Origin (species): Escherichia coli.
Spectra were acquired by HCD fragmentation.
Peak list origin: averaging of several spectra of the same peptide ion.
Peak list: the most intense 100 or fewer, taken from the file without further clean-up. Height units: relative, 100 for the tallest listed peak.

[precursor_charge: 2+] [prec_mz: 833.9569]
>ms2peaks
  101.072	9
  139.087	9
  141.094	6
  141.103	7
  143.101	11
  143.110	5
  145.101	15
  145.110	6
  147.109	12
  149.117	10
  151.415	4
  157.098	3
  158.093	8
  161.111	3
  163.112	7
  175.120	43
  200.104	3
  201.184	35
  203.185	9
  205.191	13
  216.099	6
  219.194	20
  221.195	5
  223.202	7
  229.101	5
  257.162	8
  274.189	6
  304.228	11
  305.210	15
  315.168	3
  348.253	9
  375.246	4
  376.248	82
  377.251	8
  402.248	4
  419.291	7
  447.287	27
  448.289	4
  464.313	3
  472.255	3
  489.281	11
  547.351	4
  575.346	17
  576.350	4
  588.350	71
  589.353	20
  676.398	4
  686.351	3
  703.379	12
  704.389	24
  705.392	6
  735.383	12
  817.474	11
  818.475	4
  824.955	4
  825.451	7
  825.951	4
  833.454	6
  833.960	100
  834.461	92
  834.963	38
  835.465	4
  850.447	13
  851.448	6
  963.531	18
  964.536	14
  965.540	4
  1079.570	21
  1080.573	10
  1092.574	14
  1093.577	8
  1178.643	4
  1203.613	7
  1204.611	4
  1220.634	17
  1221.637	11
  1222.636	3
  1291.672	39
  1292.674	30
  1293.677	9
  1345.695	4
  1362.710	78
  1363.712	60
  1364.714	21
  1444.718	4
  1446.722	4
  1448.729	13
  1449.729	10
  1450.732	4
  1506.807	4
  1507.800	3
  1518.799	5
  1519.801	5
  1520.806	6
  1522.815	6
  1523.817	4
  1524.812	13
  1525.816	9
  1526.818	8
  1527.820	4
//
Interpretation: [+304.2054]-AAQELFDVSQVR
Estimated probability: 0.99
Elemental formula: C66[13C]7H119N20[15N]O23; Calculated monoisotopic mass: 1665.8993 Da; Explained intensity: 65%; Cleavages seen: 11 of 11; Protein's organism: Escherichia coli
Ion assignments: precursor^2+ at 833.960, precursor^2+ isotope at 834.461, b1 at 376.248, y5 at 588.350, y1 at 175.120, y11 at 1291.672, precursor^2+ 2nd isotope at 834.963, y11 isotope at 1292.674, b2 at 447.287, b4 at 704.389, b7 at 1079.570, y5 isotope at 589.353, y8 at 963.531, y10 at 1220.634, b3 at 575.346, whole tag at 305.210, y9 at 1092.574, y8 isotope at 964.536, y7 at 850.447, y6 at 703.379, b5 at 817.474, y10 isotope at 1221.637, y4 at 489.281, b7 isotope at 1080.573, a1 at 348.253, immonium Q at 101.072, y11 2nd isotope at 1293.677, y9 isotope at 1093.577, b1 isotope at 377.251, y2-17 at 257.162, y1-17 at 158.093, precursor-17^2+ at 825.451, a2 at 419.291, y10-17 at 1203.613, b4 isotope at 705.392, int(SQ) at 216.099, y2 at 274.189, y7 isotope at 851.448, precursor-17^2+ isotope at 825.951, precursor^2+ 3rd isotope at 835.465, y10-17 isotope at 1204.611, b5 isotope at 818.475, a3 at 547.351, y8 2nd isotope at 965.540, b2 isotope at 448.289, a4 at 676.398, y3 at 402.248, b8 at 1178.643, precursor-18^2+ at 824.955, b3 isotope at 576.350, int(VSQ) at 315.168, y4-17 at 472.255, y10 2nd isotope at 1222.636, int(AQ) at 200.104, y6-17 at 686.351